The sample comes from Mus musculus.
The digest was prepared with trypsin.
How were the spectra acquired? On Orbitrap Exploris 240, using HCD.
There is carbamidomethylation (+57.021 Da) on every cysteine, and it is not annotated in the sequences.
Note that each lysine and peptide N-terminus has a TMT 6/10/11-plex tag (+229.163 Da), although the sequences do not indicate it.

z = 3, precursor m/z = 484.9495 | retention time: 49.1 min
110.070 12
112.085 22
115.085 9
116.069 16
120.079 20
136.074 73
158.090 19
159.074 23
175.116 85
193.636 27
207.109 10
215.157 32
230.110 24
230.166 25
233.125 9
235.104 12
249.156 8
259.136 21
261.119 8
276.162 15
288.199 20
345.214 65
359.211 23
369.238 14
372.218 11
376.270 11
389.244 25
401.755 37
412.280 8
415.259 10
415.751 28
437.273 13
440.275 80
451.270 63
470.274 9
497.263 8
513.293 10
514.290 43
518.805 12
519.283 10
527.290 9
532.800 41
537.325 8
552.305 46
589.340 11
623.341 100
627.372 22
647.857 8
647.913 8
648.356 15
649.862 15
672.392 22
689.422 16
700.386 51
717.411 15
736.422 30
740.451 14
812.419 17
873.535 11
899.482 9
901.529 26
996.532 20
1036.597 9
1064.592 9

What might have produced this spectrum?
RAPYIAYLTR
Est. probability: 0.99

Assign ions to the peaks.
112.085 (immonium R-NH3), 136.074 (immonium Y), 158.090 (y1-NH3), 175.116 (y1), 193.636 (b1++), 207.109 (internal-AY-CO), 230.166 (tag ion), 233.125 (internal-PY-CO), 235.104 (internal-AY), 259.136 (y2-NH3), 261.119 (internal-PY), 276.162 (y2), 359.211 (b4++), 372.218 (y3-NH3), 389.244 (y3), 415.751 (b5++), 440.275 (b2-NH3), 451.270 (b6++), 532.800 (b7++), 537.325 (b3-NH3), 552.305 (y4), 589.340 (b8++), 623.341 (y5), 689.422 (a4), 700.386 (b4-NH3), 717.411 (b4), 736.422 (y6), 873.535 (a6), 899.482 (y7), 901.529 (b6), 996.532 (y8), 1036.597 (a7), 1064.592 (b7)

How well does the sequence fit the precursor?
The calculated m/z comes out at 484.9557, for an error of -12.7 ppm.